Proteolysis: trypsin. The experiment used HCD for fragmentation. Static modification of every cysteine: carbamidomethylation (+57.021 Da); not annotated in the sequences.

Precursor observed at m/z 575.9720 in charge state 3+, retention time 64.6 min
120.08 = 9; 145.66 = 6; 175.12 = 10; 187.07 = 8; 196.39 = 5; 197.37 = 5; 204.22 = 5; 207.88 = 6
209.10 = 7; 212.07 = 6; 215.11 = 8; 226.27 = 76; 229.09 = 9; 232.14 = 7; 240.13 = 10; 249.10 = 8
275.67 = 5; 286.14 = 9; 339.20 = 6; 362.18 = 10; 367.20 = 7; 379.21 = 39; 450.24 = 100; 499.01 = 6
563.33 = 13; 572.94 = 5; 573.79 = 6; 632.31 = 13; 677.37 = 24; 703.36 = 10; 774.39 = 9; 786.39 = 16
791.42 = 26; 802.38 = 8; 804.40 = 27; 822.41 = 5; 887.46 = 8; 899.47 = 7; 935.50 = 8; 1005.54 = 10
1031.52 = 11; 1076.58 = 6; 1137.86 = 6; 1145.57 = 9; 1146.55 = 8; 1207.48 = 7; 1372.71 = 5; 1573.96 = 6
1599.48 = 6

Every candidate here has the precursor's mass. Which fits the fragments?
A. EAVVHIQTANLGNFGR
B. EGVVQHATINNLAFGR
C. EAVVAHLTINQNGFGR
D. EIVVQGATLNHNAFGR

B fits best. Compare the matched b and y ions: 3 for A, 13 for B, 3 for C and 4 for D.

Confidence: 99%
Identified fragments: 450.24 = y4; 379.21 = y3; 804.40 = b8-H2O; 791.42 = y7; 677.37 = y6; 632.31 = b6-H2O; 563.33 = y5; 1031.52 = b10-H2O; 362.18 = y3-NH3; 175.12 = y1; 1005.54 = y9; 703.36 = b7-H2O; 120.08 = Imm-F; 229.09 = int. NN; 286.14 = b3; 1145.57 = b11-H2O; 774.39 = y7-NH3; 187.07 = b2; 1146.55 = b11-NH3; 935.50 = b9; 215.11 = y2-NH3; 887.46 = y8-NH3; 232.14 = y2; 209.10 = int. HA; 367.20 = b4-H2O; 1076.58 = y10; 822.41 = b8